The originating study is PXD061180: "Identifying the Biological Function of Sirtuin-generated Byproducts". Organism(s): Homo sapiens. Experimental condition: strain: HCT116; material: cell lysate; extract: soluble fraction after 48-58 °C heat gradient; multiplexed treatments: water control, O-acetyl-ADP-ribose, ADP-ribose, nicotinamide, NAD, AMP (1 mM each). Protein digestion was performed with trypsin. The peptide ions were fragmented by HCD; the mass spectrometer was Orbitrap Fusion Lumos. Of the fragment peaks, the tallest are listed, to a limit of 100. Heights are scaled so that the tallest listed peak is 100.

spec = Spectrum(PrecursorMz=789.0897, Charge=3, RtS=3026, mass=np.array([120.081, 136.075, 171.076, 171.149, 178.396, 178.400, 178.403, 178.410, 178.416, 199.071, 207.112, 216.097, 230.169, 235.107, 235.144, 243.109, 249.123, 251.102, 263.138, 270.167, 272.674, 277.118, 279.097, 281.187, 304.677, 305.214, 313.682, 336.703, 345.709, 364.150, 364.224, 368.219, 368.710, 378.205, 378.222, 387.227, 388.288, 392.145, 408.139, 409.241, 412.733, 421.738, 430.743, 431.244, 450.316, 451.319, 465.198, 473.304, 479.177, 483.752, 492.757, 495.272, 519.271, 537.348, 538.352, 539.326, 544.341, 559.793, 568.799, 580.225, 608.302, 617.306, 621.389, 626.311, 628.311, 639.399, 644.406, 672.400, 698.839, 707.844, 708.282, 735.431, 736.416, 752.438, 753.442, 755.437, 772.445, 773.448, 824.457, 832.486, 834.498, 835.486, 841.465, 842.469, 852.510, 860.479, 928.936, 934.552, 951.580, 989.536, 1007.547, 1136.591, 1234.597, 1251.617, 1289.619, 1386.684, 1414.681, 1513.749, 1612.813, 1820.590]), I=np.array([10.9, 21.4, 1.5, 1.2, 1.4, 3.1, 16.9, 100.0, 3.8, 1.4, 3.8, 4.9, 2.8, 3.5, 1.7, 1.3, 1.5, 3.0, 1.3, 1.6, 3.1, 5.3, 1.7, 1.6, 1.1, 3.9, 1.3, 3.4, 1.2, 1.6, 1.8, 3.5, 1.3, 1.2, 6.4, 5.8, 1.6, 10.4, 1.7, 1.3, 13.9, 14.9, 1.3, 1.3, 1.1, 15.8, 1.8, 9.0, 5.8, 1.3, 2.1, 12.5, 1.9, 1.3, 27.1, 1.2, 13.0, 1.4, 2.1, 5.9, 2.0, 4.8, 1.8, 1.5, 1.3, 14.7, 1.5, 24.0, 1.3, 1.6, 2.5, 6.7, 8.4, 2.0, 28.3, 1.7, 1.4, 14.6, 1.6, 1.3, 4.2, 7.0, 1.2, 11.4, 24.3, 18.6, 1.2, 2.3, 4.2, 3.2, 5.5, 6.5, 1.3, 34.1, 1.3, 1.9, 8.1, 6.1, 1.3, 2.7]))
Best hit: [+304.2071]-PAAQTSFEDYVVNTSK[+304.2071]
Posterior probability: 99%
Alternatives: n/a
PTMs: a TMTpro tag on the N-terminus and a TMTpro tag on K16
Elemental formula: C93[13C]14H167N21[15N]4O34
Theoretical neutral mass: 2364.2458 Da
Bond coverage: 14 of 15
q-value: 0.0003
Organism: Homo sapiens
Observed mass: 2364.247 Da
Peaks accounted for: 120.081 -> Imm-F; 136.075 -> Imm-Y; 207.112 -> internal SF-CO; 216.097 -> internal NT; 235.107 -> internal SF; 235.144 -> internal YV-CO; 249.123 -> internal FE-CO; 251.102 -> internal DY-CO; 263.138 -> internal YV; 277.118 -> internal FE; 279.097 -> internal DY; 305.214 -> cleaved tag; 364.150 -> internal SFE; 368.219 -> y4-H2O++; 368.710 -> y4-NH3++; 392.145 -> internal FED; 408.139 -> internal EDY; 451.319 -> y1; 465.198 -> internal TSFE; 473.304 -> b2; 479.177 -> internal SFED; 538.352 -> y2; 544.341 -> b3; 621.389 -> y3-H2O; 639.399 -> y3; 644.406 -> a4; 672.400 -> b4; 735.431 -> y4-H2O; 736.416 -> y4-NH3; 753.442 -> y4; 755.437 -> b5-H2O; 773.448 -> b5; 832.486 -> a6; 834.498 -> y5-H2O; 835.486 -> y5-NH3; 842.469 -> b6-H2O; 852.510 -> y5; 860.479 -> b6; 934.552 -> y6-NH3; 951.580 -> y6; 989.536 -> b7-H2O; 1007.547 -> b7; 1136.591 -> b8; 1234.597 -> b9-NH3; 1251.617 -> b9; 1386.684 -> a10; 1414.681 -> b10; 1513.749 -> b11; 1612.813 -> b12